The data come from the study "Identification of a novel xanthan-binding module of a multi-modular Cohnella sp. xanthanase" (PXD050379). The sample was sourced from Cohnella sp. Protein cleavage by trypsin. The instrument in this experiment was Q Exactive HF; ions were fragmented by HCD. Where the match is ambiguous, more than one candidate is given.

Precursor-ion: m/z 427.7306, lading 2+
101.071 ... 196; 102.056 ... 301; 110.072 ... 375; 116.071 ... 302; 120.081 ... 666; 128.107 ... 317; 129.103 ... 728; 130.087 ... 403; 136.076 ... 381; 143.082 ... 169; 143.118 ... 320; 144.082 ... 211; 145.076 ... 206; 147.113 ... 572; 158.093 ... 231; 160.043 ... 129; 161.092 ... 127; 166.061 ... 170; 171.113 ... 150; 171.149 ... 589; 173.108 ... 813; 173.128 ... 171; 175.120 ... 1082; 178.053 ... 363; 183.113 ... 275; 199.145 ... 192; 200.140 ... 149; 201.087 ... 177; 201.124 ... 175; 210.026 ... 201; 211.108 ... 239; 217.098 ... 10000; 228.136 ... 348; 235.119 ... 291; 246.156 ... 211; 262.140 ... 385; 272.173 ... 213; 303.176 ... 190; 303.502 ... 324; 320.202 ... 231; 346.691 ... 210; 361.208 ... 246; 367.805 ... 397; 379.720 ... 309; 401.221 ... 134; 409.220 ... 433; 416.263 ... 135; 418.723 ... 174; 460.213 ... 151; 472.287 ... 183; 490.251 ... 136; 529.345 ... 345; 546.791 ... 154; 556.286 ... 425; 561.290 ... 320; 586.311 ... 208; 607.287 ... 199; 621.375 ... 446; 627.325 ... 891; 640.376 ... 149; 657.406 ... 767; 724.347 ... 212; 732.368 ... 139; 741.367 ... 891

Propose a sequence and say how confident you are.
* INAFYAR - 0.99

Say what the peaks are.
175.120,y1
627.325,y5
741.367,y6
120.081,immonium F
409.220,y3
556.286,y4
136.076,immonium Y
228.136,b2
211.108,b2-NH3
158.093,y1-NH3
724.347,y6-NH3
246.156,y2
418.723,precursor-H2O²⁺
200.140,a2

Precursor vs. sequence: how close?
A theoretical m/z of 427.7296 puts the error at +2.3 ppm.

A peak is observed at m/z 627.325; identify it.
The identity of the m/z 627.325 peak is y5: the last 5 residues (AFYAR), charge 1+.